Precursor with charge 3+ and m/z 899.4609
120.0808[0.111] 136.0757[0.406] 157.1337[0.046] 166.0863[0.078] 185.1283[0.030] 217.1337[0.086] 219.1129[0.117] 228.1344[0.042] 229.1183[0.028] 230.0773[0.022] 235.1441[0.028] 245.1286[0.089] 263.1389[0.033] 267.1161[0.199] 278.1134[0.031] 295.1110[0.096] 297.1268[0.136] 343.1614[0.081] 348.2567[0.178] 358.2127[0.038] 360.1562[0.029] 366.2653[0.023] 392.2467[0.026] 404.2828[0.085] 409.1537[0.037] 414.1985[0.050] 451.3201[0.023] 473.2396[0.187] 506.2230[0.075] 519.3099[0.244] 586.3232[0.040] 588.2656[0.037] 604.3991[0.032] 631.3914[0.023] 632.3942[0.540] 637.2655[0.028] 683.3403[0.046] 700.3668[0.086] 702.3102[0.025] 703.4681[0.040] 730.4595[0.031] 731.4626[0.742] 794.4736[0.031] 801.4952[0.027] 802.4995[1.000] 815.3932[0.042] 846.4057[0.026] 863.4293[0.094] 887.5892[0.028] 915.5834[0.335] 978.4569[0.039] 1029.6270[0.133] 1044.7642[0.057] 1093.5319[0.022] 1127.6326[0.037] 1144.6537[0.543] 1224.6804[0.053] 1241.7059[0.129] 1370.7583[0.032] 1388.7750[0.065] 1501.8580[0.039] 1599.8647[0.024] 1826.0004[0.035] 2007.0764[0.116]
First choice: [TMTpro]-VDIVAINDPFIDLNYMVYMF
Confidence: firm
Close rivals: none close
Elemental formula: C121[13C]7H191N23[15N]2O34S2
Calculated mass: 2695.3602 Da
Mass error: +0.2 ppm
Cleavages seen: 14 of 19
Measured neutral mass: 2695.361 Da
Cleavage: one end was not made by the enzyme
Annotated peaks:
120.0808: Imm-F
136.0757: Imm-Y
157.1337: AI-CO internal
166.0863: y1+
185.1283: AI internal
217.1337: PF-CO internal
228.1344: IN internal
229.1183: DI internal
230.0773: ND internal
235.1441: VY-CO internal
245.1286: PF internal
263.1389: VY internal
267.1161: YM-CO internal
278.1134: NY internal
295.1110: YM internal
297.1268: y2+
343.1614: IND internal
358.2127: PFI internal
360.1562: DPF internal
404.2828: b1+
409.1537: NYM internal
414.1985: AIND internal
473.2396: DPFI internal
506.2230: DLNY internal
519.3099: b2+
586.3232: PFIDL internal
604.3991: a3+
632.3942: b3+
700.3668: PFIDLN internal
703.4681: a4+
731.4626: b4+
802.4995: b5+
887.5892: a6+
915.5834: b6+
1029.6270: b7+
1127.6326: b8-NH3+
1144.6537: b8+
1224.6804: b9-NH3+
1241.7059: b9+
1370.7583: b10-H2O+
1388.7750: b10+
1501.8580: b11+
1599.8647: b12-NH3+
1826.0004: b14-H2O+
2007.0764: b15+

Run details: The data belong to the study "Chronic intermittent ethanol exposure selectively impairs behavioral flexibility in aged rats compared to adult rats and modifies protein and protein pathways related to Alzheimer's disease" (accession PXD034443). Source organism: Rattus norvegicus. The sample: material: hippocampus; time: aged (70 weeks old at start); tmt mix: ethanol gavage and water gavage rats; fraction: 8. Protein cleavage by trypsin. Instrument | Q Exactive HF.